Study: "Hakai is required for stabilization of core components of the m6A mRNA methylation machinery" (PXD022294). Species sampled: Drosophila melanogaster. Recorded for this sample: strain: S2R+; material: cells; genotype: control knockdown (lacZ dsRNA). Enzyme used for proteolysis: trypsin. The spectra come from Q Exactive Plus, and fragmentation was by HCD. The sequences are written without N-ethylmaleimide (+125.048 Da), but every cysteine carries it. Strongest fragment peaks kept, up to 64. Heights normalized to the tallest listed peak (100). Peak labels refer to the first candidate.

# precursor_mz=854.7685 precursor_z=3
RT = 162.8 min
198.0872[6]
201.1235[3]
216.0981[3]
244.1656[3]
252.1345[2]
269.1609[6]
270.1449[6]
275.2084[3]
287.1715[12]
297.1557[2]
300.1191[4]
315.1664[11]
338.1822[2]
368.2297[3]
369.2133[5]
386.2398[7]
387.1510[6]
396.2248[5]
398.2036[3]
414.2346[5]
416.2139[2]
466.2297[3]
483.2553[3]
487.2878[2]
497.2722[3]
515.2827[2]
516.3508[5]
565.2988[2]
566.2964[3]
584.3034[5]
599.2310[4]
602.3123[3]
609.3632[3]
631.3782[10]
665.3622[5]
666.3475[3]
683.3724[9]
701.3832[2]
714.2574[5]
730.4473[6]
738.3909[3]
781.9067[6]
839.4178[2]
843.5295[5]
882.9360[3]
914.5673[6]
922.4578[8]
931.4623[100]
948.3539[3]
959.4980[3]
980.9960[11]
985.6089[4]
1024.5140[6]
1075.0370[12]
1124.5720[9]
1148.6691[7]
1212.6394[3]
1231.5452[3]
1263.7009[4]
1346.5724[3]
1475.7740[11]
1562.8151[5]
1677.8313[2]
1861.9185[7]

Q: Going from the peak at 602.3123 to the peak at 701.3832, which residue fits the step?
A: The gap equals 99.0709 and corresponds to valine (V), which has a residue mass of 99.0684.

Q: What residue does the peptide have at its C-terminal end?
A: Residue: lysine (K).

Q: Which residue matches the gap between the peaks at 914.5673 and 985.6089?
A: A difference of 71.0416 is observed; it matches alanine (A), residue mass 71.0371.

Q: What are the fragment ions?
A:
* 931.4623 = y17++
* 1075.0370 = y20++
* 287.1715 = a4
* 315.1664 = b4
* 1475.7740 = y13
* 980.9960 = y18++
* 631.3782 = y5
* 1124.5720 = y21++
* 683.3724 = b8-H2O
* 922.4578 = y17-H2O++
* 1861.9185 = y17
* 1148.6691 = y10
* 386.2398 = y3-NH3
* 387.1510 = internal-PSDS
* 730.4473 = y6
* 1024.5140 = y19++
* 781.9067 = y14++
* 914.5673 = y8
* 198.0872 = b3-H2O
* 584.3034 = b7-H2O
* 516.3508 = y4
* 414.2346 = b5
* 843.5295 = y7
* 1562.8151 = y14
* 396.2248 = b5-H2O
* 300.1191 = internal-PSD
* 985.6089 = y9
* 599.2310 = internal-PSDSPD
* 1263.7009 = y11
* 201.1235 = internal-VT
* 497.2722 = b6-H2O
* 602.3123 = b7
* 738.3909 = y13++
* 882.9360 = y16++
* 275.2084 = y2
* 216.0981 = b3
* 839.4178 = y15++
* 297.1557 = b4-H2O
* 701.3832 = b8
* 1677.8313 = y15
* 487.2878 = a6
* 515.2827 = b6

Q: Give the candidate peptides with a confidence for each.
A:
1. GTGVVTSVPSDSPDDYAALVDLQKK (prob. 0.99)

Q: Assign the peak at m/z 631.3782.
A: m/z 631.3782, ion y5, the last 5 residues (DLQKK), charge 1+.

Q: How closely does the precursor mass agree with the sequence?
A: Since the calculated m/z is 854.7693, the error works out to -0.9 ppm.

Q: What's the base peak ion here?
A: The m/z 931.4623 peak is y17++, meaning the last 17 residues (PSDSPDDYAALVDLQKK), charge 2+.